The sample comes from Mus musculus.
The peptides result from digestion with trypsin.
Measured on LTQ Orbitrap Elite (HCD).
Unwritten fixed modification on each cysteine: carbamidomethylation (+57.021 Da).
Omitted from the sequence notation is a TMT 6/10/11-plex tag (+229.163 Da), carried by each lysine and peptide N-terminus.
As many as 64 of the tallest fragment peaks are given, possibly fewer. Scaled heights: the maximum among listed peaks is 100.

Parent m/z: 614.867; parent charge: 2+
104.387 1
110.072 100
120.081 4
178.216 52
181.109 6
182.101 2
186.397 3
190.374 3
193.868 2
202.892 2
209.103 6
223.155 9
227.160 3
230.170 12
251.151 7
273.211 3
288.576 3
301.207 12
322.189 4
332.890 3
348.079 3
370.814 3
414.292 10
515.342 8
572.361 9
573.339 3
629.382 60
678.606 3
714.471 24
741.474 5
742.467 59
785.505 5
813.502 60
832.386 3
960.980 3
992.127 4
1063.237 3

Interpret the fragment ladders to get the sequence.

The neutral mass calculated from the precursor m/z 614.867 and charge 2+ is 1227.719 Da.

b-ion ladder, read starting at the N-terminus, from a single proton (1.007):
b1 301.207: +300.200 = A with the terminal +229.16
b2 414.292: +113.085 = L/I
b3 515.342: +101.050 = T
b4 572.361: +57.019 = G
b5 629.382: +57.021 = G
b6 742.467: +113.085 = L/I
b7 813.502: +71.035 = A
Taking water and the last b ion from MH+ leaves 397.21 = an open gap

Result: ALTGGLA<397.21>, incomplete where a mass is shown. Each L may be isoleucine.

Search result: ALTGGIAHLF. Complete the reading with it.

397.21 Da is HLF, whose residues add up to 397.211.
Calculated mass 1227.718 Da; observed 1227.719 Da.

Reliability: secure
Labelled peaks: 110.072 = Imm-H | 120.081 = Imm-F | 181.109 = internal AH-CO | 209.103 = internal AH | 223.155 = internal HL-CO | 230.170 = whole tag | 251.151 = internal HL | 273.211 = a1 | 301.207 = b1 | 322.189 = internal IAH | 414.292 = b2 | 515.342 = b3 | 572.361 = b4 | 629.382 = b5 | 714.471 = a6 | 742.467 = b6 | 785.505 = a7 | 813.502 = b7